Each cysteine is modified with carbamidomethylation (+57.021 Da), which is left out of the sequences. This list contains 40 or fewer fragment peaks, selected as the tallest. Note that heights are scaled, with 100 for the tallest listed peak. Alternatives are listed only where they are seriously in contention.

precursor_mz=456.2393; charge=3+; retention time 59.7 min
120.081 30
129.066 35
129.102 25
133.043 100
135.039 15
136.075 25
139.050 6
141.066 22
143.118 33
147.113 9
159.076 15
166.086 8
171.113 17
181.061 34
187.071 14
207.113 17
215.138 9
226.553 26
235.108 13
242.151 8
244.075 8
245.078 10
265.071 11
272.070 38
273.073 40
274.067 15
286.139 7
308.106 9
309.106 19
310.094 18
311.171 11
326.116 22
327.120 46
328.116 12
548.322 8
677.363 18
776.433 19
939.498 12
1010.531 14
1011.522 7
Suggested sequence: ADGIAYVEAAMKK
Confidence: confident
Also possible: -
Modified residues: none
Formula: C60H99N15O19S
Calculated monoisotopic mass: 1365.6962 Da
Mass error: -0.1 ppm
Explained intensity: 20%
Source protein: methylmalonyl-CoA mutase (Ferpe_2025, H9UEX9)
Fragment ions:
120.081 30 unassigned
129.066 35 unassigned
129.102 25 y1-H2O
133.043 100 unassigned
135.039 15 unassigned
136.075 25 Imm-Y
139.050 6 unassigned
141.066 22 unassigned
143.118 33 unassigned
147.113 9 y1
159.076 15 a2
166.086 8 unassigned
171.113 17 unassigned
181.061 34 unassigned
187.071 14 b2
207.113 17 unassigned
215.138 9 unassigned
226.553 26 unassigned
235.108 13 unassigned
242.151 8 unassigned
244.075 8 unassigned
245.078 10 unassigned
265.071 11 unassigned
272.070 38 unassigned
273.073 40 unassigned
274.067 15 unassigned
286.139 7 unassigned
308.106 9 unassigned
309.106 19 unassigned
310.094 18 unassigned
311.171 11 unassigned
326.116 22 unassigned
327.120 46 unassigned
328.116 12 unassigned
548.322 8 y5
677.363 18 y6
776.433 19 y7
939.498 12 y8
1010.531 14 y9
1011.522 7 unassigned

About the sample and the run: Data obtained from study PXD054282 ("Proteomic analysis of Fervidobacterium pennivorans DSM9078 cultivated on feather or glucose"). organism=Fervidobacterium pennivorans DSM 9078. The sample: strain: DSM 9078; genome: CP003260. Proteins were digested with trypsin. Recorded on Orbitrap Exploris 480.